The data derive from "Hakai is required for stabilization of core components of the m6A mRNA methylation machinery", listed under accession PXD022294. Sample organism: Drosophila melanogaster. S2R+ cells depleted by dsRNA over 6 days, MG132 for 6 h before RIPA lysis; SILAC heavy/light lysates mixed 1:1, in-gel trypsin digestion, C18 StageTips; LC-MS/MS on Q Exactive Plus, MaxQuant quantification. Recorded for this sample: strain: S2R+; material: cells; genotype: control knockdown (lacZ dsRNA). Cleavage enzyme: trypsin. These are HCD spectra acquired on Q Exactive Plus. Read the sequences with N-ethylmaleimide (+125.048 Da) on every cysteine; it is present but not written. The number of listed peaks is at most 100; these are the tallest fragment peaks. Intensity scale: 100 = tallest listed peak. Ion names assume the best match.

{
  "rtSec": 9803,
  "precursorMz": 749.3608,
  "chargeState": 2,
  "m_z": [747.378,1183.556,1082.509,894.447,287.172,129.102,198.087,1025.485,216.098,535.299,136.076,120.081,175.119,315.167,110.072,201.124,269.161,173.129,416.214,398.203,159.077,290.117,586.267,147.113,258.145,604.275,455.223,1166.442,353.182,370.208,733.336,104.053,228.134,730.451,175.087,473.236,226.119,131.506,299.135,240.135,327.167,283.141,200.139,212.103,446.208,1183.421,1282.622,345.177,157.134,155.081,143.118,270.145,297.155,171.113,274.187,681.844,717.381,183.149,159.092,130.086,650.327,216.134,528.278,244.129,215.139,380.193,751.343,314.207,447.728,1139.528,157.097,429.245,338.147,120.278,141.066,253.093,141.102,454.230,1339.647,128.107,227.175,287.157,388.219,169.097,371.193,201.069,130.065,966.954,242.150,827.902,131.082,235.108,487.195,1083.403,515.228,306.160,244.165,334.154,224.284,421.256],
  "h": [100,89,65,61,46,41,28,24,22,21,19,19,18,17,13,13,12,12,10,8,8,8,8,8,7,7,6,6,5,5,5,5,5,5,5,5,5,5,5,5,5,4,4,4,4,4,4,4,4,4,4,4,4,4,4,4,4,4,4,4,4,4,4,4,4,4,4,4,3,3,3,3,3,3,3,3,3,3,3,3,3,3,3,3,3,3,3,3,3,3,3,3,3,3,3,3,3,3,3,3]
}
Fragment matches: {"y6": 747.38, "y10": 1183.56, "y9": 1082.51, "y7": 894.45, "a4": 287.17, "int(GV-CO)": 129.10, "b3-H2O": 198.09, "y8": 1025.49, "b3": 216.10, "y4": 535.30, "F immonium": 120.08, "y1": 175.12, "b4": 315.17, "int(VT)": 201.12, "int(VT-CO)": 173.13, "b5": 416.21, "b5-H2O": 398.20, "b2": 159.08, "int(TGM)": 290.12, "b7-H2O": 586.27, "int(GVT)": 258.15, "b7": 604.28, "b6-H2O": 455.22, "b8-H2O": 733.34, "M immonium": 104.05, "b6": 473.24, "int(SGV-H2O)": 226.12, "int(GVT-H2O)": 240.14, "y11": 1282.62, "int(SGVT)": 345.18, "b4-H2O": 297.16, "y2": 274.19, "y5": 650.33, "int(SGV)": 244.13, "b8": 751.34, "y7++": 447.73, "int(GV)": 157.10, "b2-H2O": 141.07, "y12": 1339.65, "a5": 388.22, "a2": 131.08, "y3": 421.26}
Best match: ASGVTGMFPDNFVR
How sure: very high, 99%
Close rivals: none close
Calculated mass: 1496.7082 Da
Bonds covered: 12 of 13
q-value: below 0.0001
Source protein: CIN85 and CD2AP related, isoform J (cindr, A0A0B4KI34)
Species: Drosophila melanogaster
Neutral mass: 1496.707 Da
Order not shown by the fragments: A1-S2